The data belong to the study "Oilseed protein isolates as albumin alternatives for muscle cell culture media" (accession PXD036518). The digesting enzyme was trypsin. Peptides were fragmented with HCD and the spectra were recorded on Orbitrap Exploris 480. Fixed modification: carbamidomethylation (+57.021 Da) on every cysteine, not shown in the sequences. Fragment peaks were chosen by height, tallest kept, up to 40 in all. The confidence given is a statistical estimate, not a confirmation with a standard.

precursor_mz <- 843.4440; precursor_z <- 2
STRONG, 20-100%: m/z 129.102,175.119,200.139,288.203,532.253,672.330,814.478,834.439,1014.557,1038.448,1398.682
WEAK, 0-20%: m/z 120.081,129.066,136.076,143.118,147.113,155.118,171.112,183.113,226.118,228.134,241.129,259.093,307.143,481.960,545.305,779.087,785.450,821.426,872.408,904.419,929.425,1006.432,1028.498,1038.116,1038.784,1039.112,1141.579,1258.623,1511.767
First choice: AVTREDAEGVIGAELR
Probability: 0.99
Theoretical neutral mass: 1684.8744 Da
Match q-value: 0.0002
Observed mass: 1684.873 Da
Fragment annotation: {"y2": 288.203, "b14": 1398.682, "b6": 672.330, "y1": 175.119, "y10": 1014.557, "parent-H2O 2+": 834.439, "y8": 814.478, "y12": 1258.623, "b2": 171.112, "b10": 1028.498, "a2": 143.118, "b11": 1141.579, "int. GA": 129.066, "b8": 872.408, "y5": 545.305, "b15": 1511.767, "b9": 929.425}